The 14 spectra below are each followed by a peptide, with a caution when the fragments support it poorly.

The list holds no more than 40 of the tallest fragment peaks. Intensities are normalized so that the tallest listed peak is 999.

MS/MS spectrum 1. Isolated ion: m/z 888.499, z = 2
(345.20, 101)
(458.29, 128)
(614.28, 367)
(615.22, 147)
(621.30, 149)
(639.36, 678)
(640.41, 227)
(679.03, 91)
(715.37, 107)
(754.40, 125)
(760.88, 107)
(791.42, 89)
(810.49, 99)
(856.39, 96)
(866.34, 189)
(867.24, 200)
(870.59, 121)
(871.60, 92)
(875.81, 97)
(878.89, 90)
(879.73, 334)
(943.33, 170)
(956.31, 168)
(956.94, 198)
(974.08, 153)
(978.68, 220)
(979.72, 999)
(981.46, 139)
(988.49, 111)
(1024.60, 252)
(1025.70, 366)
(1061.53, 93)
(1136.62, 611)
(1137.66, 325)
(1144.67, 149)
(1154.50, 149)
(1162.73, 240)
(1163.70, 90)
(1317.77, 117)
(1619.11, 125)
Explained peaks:
639.36 → y5
754.40 → y6
1154.50 → y10
1317.77 → y11
345.20 → b1
458.29 → b2
621.30 → b3
1136.62 → b8
791.42 → b5-H2O
878.89 → prec-H2O²⁺
640.41 → y5 isotope
1137.66 → b8 isotope
Matches:
- (+229.16)-DIYSTVIDIHTLR isolated at M+1 - near certain, 99%
Mods: a TMT 6/10/11-plex tag on the N-terminus
Observed mass: 1774.983 Da (M+1 peak)

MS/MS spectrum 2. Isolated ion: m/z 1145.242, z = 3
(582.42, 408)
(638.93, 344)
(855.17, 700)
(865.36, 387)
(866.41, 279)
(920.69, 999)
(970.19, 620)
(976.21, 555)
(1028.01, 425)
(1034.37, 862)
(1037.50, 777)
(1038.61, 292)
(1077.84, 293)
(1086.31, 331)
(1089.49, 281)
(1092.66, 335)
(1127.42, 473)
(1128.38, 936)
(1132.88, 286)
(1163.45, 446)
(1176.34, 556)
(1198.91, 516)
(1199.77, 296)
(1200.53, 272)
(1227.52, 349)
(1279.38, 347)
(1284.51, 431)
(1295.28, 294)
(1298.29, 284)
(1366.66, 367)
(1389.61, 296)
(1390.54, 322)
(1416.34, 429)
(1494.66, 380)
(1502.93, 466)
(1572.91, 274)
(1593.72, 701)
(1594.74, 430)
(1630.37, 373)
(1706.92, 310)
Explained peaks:
865.36 → y7
1037.50 → y9
1279.38 → y11
1366.66 → y12
1494.66 → y13
1593.72 → y14
1706.92 → y15
1092.66 → b8
1163.45 → b9
1389.61 → b11
1502.93 → b12
920.69 → b15²⁺
970.19 → b16²⁺
1034.37 → b17²⁺
1077.84 → b18²⁺
1198.91 → b20²⁺
1227.52 → b21²⁺
1284.51 → b22²⁺
1038.61 → y9 isotope
1390.54 → b11 isotope
1594.74 → y14 isotope
Matches:
- (+229.16)-LTC(+57.02)NDTSAALLISHIVQSEIGDFDEALDR isolated at M+1 - very likely, 85%
- another sequence or form - long shot, 15%
Mods: a TMT 6/10/11-plex tag on the N-terminus and carbamidomethylation on C3
Observed mass: 3432.704 Da (M+1 peak)

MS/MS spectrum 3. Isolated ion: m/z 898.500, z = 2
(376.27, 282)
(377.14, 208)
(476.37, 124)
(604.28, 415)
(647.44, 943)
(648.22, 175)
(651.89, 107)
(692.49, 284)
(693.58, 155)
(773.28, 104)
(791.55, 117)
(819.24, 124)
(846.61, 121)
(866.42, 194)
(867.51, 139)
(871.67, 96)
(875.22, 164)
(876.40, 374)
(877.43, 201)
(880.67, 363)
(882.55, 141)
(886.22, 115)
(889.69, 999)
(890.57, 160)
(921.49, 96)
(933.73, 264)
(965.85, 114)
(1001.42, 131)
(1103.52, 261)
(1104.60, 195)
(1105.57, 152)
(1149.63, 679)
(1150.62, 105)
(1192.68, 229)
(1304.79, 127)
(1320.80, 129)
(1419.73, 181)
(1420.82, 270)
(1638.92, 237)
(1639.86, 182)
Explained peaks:
376.27 → y1
647.44 → y4
876.40 → y6
1192.68 → y9
1320.80 → y10
1419.73 → y11
476.37 → b2
604.28 → b3
1149.63 → b8
1420.82 → b11
651.89 → y10-H2O²⁺
889.69 → prec-H2O²⁺
877.43 → y6 isotope
1150.62 → b8 isotope
Matches:
- (+229.16)-FVQSTQNN(+0.98)GTLK(+229.16) - very likely, 90%
- (+229.16)-FVQSTQ(+0.98)NNGTLK(+229.16) - long shot, 5%
The fragments leave the site open.
Mods: a TMT 6/10/11-plex tag on the N-terminus, deamidation on N8 and a TMT 6/10/11-plex tag on K12
Observed mass: 1794.985 Da

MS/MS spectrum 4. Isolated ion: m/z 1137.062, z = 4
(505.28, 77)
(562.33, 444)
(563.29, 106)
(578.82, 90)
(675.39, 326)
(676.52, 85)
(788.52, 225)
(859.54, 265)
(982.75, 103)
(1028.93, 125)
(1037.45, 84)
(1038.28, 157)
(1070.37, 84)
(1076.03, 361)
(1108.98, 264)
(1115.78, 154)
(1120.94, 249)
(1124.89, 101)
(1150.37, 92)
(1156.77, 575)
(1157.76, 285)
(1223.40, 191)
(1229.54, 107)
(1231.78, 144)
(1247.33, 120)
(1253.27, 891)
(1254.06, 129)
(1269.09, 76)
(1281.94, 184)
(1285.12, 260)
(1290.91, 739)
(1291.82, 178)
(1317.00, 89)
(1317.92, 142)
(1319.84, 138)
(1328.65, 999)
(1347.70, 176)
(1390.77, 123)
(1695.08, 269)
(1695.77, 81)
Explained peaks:
505.28 → y2
562.33 → y3
675.39 → y4
788.52 → y5
859.54 → y6
1156.77 → y9
578.82 → y9²⁺
1319.84 → y10
1150.37 → b19²⁺
1231.78 → b20²⁺
1281.94 → b21²⁺
1317.92 → b22²⁺
1037.45 → b26³⁺
1076.03 → b27³⁺
1695.08 → b28²⁺
1229.54 → b31³⁺
1253.27 → b32³⁺
1290.91 → b33³⁺
1328.65 → b34³⁺
1347.70 → b35³⁺
563.29 → y3 isotope
676.52 → y4 isotope
1157.76 → y9 isotope
Matches:
- (+229.16)-LGGLVQPHDGQC(+57.02)HLNEANEYTASNQM(+15.99)DYPSLALLGEK(+229.16) isolated at M+1 - very likely, 85%
- another sequence or form - long shot, 15%
Mods: a TMT 6/10/11-plex tag on the N-terminus, carbamidomethylation on C12, oxidation on M26 and a TMT 6/10/11-plex tag on K37
Observed mass: 4544.219 Da (M+1 peak)

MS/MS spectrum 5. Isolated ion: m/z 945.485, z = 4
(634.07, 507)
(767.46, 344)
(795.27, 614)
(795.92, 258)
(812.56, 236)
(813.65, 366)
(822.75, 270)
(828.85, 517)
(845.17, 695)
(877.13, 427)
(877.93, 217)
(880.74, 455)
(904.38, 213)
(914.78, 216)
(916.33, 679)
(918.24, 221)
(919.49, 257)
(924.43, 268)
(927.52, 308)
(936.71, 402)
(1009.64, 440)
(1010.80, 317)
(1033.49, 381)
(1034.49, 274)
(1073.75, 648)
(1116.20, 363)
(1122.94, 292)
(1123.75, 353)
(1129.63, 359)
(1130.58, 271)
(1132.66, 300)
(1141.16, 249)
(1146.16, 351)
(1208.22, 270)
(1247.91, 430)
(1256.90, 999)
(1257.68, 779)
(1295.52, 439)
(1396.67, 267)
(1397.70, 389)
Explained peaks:
919.49 → y8
1033.49 → y9
1132.66 → y10
1295.52 → y11
1396.67 → y12
1208.22 → y21²⁺
1256.90 → y22²⁺
1146.16 → y31³⁺
812.56 → b6
1129.63 → b9
634.07 → b10²⁺
795.92 → b13²⁺
845.17 → b14²⁺
880.74 → b15²⁺
1009.64 → b17²⁺
1073.75 → b18²⁺
1122.94 → b19²⁺
828.85 → b21³⁺
1116.20 → b29³⁺
1034.49 → y9 isotope
1130.58 → b9 isotope
Matches:
- (+229.16)-LPSVGEESTHPLLVAEEQVHTYVNTTGVQEER isolated at M+1 - near certain, 98%
Mods: a TMT 6/10/11-plex tag on the N-terminus
Observed mass: 3777.911 Da (M+1 peak)

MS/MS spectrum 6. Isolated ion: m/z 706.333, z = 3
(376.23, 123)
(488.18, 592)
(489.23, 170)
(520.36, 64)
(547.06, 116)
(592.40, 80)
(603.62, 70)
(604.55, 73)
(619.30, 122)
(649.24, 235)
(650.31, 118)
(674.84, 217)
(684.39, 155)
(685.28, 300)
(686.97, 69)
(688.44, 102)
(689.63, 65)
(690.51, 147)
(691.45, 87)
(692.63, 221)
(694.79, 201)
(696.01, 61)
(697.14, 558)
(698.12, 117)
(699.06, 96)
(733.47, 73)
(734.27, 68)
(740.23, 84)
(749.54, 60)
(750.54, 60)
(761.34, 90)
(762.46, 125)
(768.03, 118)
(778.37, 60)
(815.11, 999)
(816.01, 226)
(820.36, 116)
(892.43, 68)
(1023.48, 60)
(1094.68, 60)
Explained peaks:
488.18 → y4
619.30 → y5
820.36 → y7
547.06 → y9²⁺
778.37 → b5
892.43 → b7
1023.48 → b8
592.40 → b9²⁺
649.24 → b10²⁺
692.63 → b11²⁺
749.54 → b12²⁺
815.11 → b13²⁺
761.34 → b5-NH3
489.23 → y4 isotope
Matches:
- (+229.16)-YLQSGGGMC(+57.02)LSNMPDTR isolated at M+1 - near certain, 99%
Mods: a TMT 6/10/11-plex tag on the N-terminus and carbamidomethylation on C9
Observed mass: 2115.977 Da (M+1 peak)

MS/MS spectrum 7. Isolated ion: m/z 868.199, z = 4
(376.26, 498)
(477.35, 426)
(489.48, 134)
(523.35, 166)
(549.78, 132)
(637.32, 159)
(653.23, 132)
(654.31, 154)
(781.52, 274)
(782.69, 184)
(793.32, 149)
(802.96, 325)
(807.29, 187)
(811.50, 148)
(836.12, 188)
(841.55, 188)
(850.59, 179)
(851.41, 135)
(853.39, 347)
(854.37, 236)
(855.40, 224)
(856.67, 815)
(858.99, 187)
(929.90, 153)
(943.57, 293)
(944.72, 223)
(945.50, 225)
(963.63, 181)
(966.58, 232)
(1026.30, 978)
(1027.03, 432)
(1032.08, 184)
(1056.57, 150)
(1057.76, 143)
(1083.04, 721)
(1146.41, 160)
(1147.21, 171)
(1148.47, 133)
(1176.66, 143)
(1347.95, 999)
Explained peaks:
376.26 → y1
477.35 → y2
637.32 → y3
853.39 → y5
966.58 → y6
1176.66 → y8
943.57 → b6
1056.57 → b7
781.52 → b11²⁺
1026.30 → b15²⁺
945.50 → y14-NH3²⁺ or y14-H2O²⁺
854.37 → y5 isotope
944.72 → b6 isotope
Matches:
- (+229.16)-LLEETQLDM(+15.99)NEFDNLLQPIIDTC(+57.02)TK(+229.16) isolated at M+2 - likely, 75%
- (+229.16)-LLEETQLDM(+15.99)N(+0.98)EFDNLLQPIIDTC(+57.02)TK(+229.16) isolated at M+1 - long shot, 10%
- another sequence or form - long shot, 15%
The extra dalton could be deamidation or an isotope peak.
Observed mass: 3468.767 Da (M+2 peak)

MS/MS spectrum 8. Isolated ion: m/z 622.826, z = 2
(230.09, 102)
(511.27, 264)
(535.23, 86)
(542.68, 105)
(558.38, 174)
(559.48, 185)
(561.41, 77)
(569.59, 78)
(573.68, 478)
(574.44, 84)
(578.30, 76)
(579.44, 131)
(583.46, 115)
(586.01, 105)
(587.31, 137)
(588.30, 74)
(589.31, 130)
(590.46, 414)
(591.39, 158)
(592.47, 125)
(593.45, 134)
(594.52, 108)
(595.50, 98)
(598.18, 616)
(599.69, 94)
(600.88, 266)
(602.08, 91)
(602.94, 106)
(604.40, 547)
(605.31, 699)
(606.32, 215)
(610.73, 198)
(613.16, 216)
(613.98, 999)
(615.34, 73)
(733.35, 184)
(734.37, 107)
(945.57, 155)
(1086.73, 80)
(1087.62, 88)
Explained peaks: -
Matches: none found
Observed mass: 1243.637 Da

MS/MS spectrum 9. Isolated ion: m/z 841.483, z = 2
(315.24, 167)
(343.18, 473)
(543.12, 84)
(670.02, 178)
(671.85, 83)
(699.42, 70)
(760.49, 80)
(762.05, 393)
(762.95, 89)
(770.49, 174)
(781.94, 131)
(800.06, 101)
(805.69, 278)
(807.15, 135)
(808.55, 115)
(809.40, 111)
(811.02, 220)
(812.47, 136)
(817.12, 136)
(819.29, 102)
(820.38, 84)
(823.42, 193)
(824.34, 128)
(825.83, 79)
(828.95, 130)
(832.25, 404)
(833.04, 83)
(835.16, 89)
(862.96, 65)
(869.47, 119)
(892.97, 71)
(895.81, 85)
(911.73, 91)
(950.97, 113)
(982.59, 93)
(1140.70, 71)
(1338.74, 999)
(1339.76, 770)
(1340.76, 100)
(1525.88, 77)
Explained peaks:
770.49 → y7
869.47 → y8
982.59 → y9
1140.70 → y11
1338.74 → y13
670.02 → y13²⁺
343.18 → b1
699.42 → b5
812.47 → b6
911.73 → b7
315.24 → a1
832.25 → prec-H2O²⁺
1339.76 → y13 isotope
Matches:
- (+229.16)-LPTSALVNLSHGSR isolated at M+1 - likely, 80%
- another sequence or form - long shot, 20%
Observed mass: 1680.951 Da (M+1 peak)

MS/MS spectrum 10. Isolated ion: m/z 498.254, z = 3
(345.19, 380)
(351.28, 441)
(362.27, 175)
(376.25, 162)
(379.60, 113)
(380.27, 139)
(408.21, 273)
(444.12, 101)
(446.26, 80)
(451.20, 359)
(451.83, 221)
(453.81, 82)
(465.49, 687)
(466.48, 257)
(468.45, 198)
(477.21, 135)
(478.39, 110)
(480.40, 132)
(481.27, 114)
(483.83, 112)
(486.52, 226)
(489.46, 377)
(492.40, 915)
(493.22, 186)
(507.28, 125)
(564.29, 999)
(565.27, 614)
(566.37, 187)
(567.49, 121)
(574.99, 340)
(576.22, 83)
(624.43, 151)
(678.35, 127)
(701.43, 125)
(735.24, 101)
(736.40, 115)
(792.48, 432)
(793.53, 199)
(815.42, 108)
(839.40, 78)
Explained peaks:
507.28 → y4
564.29 → y5
701.43 → y6
351.28 → y6²⁺
379.60 → y7²⁺
815.42 → y8
408.21 → y8²⁺
574.99 → y11²⁺
345.19 → b1
678.35 → b4
792.48 → b6
465.49 → b7²⁺
624.43 → b10²⁺
492.40 → prec-H2O³⁺
793.53 → b6 isotope
Matches:
- (+229.16)-N(+0.98)GYLGGHGFNAR - near certain, 98%
Mods: a TMT 6/10/11-plex tag on the N-terminus and deamidation on N1
Observed mass: 1491.740 Da

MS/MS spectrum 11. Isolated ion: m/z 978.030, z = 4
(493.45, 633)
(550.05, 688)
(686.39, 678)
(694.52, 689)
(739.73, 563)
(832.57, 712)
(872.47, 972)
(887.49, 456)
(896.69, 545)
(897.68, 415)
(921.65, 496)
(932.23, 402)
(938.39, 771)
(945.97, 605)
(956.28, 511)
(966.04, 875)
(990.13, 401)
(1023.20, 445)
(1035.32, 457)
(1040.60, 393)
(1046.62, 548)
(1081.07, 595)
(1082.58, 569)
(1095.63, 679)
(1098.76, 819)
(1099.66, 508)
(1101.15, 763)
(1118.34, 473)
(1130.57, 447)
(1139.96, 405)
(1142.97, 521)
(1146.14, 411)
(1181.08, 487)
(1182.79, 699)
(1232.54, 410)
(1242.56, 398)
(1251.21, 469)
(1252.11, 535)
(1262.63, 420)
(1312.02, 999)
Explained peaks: -
Matches: no peptide assigned
Observed mass: 3908.091 Da

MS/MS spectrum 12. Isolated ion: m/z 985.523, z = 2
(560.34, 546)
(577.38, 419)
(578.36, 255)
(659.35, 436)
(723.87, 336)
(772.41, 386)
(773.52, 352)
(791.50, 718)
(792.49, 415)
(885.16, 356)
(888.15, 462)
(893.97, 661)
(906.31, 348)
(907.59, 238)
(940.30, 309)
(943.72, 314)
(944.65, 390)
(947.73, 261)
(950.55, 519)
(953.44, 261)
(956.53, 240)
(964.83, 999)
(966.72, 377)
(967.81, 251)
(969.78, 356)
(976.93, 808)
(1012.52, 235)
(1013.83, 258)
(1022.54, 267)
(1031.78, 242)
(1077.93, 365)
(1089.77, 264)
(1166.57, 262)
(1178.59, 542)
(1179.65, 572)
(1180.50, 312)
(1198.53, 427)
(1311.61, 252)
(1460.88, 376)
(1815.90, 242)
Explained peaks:
577.38 → y3
791.50 → y5
560.34 → b3
659.35 → b4
772.41 → b5
1178.59 → b8
792.49 → y5 isotope
Matches:
- (+229.16)-GIC(+57.02)VIC(+57.02)MDTISNK(+229.16) isolated at M+1 - very likely, 95%
Mods: a TMT 6/10/11-plex tag on the N-terminus, carbamidomethylation on C3, carbamidomethylation on C6 and a TMT 6/10/11-plex tag on K13
Observed mass: 1969.031 Da (M+1 peak)

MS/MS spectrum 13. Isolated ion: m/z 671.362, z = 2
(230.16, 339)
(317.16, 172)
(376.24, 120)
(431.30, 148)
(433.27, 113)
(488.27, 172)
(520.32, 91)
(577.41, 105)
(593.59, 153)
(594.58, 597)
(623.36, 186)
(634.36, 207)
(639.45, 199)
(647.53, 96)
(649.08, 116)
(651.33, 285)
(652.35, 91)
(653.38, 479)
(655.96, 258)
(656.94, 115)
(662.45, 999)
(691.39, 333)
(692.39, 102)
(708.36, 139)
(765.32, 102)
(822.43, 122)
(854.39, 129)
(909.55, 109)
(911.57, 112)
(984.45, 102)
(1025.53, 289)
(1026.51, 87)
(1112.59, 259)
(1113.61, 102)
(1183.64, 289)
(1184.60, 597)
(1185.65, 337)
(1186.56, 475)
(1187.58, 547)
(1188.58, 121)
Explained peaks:
376.24 → y1
433.27 → y2
520.32 → y3
577.41 → y4
634.36 → y5
691.39 → y6
854.39 → y7
911.57 → y8
1025.53 → y10
317.16 → b1
431.30 → b3
488.27 → b4
651.33 → b5
708.36 → b6
765.32 → b7
822.43 → b8
909.55 → b9
623.36 → a5
662.45 → prec-H2O²⁺
652.35 → b5 isotope
692.39 → y6 isotope
1026.51 → y10 isotope
Matches:
- (+229.16)-SGGGYGGGSGK(+229.16) - near certain, 99%
Mods: a TMT 6/10/11-plex tag on the N-terminus and a TMT 6/10/11-plex tag on K11
Observed mass: 1340.709 Da

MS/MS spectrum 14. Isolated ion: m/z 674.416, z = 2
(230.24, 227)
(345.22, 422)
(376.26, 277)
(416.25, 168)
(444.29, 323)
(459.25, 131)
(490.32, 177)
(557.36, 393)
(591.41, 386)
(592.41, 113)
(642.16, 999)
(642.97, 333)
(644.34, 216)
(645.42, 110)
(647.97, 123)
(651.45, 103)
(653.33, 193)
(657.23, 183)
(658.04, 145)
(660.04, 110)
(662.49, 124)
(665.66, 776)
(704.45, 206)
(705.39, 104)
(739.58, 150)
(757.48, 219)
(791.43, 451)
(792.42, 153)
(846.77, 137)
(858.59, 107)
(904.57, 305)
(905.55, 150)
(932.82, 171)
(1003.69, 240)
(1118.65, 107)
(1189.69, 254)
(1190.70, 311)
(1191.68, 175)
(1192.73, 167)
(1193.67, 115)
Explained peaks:
376.26 → y1
490.32 → y2
591.41 → y3
704.45 → y4
791.43 → y5
904.57 → y6
1003.69 → y7
345.22 → b1
444.29 → b2
557.36 → b3
644.34 → b4
757.48 → b5
858.59 → b6
416.25 → a2
665.66 → prec-H2O²⁺
592.41 → y3 isotope
645.42 → b4 isotope
705.39 → y4 isotope
792.42 → y5 isotope
905.55 → y6 isotope
Matches:
- (+229.16)-N(+0.98)VLSLTNK(+229.16) - near certain, 99%
Mods: a TMT 6/10/11-plex tag on the N-terminus, deamidation on N1 and a TMT 6/10/11-plex tag on K8
Observed mass: 1346.817 Da

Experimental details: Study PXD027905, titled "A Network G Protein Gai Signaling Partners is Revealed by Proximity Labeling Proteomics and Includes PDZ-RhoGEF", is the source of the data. Sample origin: Homo sapiens. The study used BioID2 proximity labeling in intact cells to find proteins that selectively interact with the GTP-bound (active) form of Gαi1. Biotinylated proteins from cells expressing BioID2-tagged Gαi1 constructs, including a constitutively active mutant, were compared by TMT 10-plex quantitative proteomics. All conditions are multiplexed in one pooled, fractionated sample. Peptides were generated by digestion with trypsin. Instrument: Orbitrap Fusion, CID. Expect fragment mass errors of up to 0.5 m/z.